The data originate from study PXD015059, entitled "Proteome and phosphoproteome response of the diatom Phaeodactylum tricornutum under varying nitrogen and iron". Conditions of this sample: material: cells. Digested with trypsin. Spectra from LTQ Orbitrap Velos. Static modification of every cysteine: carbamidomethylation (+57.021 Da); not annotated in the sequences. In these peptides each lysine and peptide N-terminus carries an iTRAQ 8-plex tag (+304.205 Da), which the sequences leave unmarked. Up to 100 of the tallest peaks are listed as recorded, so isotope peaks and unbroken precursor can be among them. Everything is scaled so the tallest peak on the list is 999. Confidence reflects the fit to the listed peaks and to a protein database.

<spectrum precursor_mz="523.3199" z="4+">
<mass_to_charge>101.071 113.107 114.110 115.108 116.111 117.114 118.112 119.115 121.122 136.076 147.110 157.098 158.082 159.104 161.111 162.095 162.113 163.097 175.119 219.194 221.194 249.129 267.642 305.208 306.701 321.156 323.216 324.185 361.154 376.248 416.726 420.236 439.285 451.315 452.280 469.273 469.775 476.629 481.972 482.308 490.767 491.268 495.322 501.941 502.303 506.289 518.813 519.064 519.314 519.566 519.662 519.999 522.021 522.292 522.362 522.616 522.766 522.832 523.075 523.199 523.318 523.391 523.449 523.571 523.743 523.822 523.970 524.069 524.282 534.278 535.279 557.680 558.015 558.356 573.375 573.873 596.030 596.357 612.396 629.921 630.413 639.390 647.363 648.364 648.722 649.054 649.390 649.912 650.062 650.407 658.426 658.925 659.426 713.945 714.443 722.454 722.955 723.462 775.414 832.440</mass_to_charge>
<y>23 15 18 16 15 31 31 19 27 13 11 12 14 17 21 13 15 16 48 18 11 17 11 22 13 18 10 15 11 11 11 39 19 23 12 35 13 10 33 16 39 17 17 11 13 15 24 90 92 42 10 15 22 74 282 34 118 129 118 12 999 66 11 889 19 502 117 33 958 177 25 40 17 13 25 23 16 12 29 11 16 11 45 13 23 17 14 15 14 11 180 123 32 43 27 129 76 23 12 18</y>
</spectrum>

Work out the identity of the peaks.
523.318 → p 4+
523.571 → p 4+ 13C
523.822 → p 4+ 13C2
658.426 → y9 2+
534.278 → b2
722.454 → y10 2+
658.925 → y9 2+ 13C
519.314 → p-NH3 4+ 13C
519.064 → p-NH3 4+
722.955 → y10 2+ 13C
175.119 → y1
647.363 → b3
713.945 → y10-NH3 2+
519.566 → p-NH3 4+ 13C2
557.680 → y12 3+
420.236 → b1
524.069 → p 4+ 13C3
481.972 → y10 3+
659.426 → y9 2+ 13C2
118.112 → tag reporter
117.114 → tag reporter
612.396 → y5
121.122 → tag reporter
714.443 → y10-NH3 2+ 13C
535.279 → b2 13C
573.375 → y7 2+
518.813 → p-H2O 4+
723.462 → y10 2+ 13C2
573.873 → y7 2+ 13C
101.071 → imm. Q
119.115 → tag reporter
439.285 → y9 3+
114.110 → tag reporter
832.440 → b5
558.015 → y12 3+ 13C
482.308 → y10 3+ 13C
115.108 → tag reporter
116.111 → tag reporter
506.289 → a2
649.912 → y9-NH3 2+
519.999 → y11 3+ 13C
113.107 → tag reporter
306.701 → y5 2+
648.364 → b3 13C
775.414 → b4
629.921 → y8 2+
639.390 → b12 3+
519.662 → y11 3+

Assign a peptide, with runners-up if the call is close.
  DNIQGITKPAIRR - 0.99